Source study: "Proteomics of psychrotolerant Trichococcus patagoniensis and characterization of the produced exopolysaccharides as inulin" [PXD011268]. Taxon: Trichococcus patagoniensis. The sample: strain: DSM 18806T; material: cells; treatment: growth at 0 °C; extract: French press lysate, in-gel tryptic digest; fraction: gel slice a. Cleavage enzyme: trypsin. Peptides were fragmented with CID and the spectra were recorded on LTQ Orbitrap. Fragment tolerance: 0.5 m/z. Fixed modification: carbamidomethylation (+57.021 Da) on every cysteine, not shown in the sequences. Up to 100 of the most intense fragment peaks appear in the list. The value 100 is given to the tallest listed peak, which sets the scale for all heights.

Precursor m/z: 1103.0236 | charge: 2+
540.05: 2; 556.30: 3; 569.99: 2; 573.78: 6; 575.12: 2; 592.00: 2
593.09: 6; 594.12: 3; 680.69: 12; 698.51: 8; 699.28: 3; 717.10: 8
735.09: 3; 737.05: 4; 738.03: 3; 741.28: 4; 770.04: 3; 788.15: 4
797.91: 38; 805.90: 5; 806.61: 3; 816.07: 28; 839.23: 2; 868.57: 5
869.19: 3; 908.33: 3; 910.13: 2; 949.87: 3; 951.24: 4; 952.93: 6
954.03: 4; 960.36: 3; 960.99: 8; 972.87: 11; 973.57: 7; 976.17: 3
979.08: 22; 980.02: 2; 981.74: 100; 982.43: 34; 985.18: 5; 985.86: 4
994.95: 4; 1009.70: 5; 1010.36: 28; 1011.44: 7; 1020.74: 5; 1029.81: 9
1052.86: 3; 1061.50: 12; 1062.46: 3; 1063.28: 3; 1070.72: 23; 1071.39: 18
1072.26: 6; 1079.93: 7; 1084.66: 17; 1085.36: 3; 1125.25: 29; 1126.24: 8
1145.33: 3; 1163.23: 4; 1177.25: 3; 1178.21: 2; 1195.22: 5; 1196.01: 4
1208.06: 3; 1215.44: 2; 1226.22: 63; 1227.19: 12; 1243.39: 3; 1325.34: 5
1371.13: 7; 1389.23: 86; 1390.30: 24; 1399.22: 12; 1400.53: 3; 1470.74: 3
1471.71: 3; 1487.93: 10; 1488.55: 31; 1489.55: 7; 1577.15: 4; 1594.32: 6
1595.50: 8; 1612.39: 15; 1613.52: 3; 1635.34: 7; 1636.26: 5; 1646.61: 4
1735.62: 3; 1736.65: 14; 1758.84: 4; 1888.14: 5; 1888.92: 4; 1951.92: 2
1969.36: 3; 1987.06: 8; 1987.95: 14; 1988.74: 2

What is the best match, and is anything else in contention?
1. ELPETFVYTDGM[Oxidation]NVM[Oxidation]EVAK (confidence 0.90)

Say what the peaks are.
593.09 -> y5, 1010.36 -> y9, 1125.25 -> y10, 1226.22 -> y11, 1389.23 -> y12, 1488.55 -> y13, 1635.34 -> y14, 1736.65 -> y15, 981.74 -> y17(2+), 569.99 -> b5, 717.10 -> b6, 816.07 -> b7, 979.08 -> b8, 1195.22 -> b10, 1399.22 -> b12, 1612.39 -> b14, 972.87 -> y17-18(2+), 797.91 -> b7-18, 1177.25 -> b10-18, 1594.32 -> b14-18, 1595.50 -> b14-17, 951.24 -> a8, 980.02 -> b8 iso1, 1011.44 -> y9 iso1, 1126.24 -> y10 iso1, 1178.21 -> b10-18 iso1, 1227.19 -> y11 iso1, 1390.30 -> y12 iso1, 1489.55 -> y13 iso1, 1613.52 -> b14 iso1, 1636.26 -> y14 iso1

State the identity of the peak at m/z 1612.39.
m/z 1612.39 is b14: the first 14 residues (ELPETFVYTDGMNV), charge 1+.

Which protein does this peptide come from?
Translation initiation factor IF-2 (infB, A0A2T5IKA0), residues 233 to 251.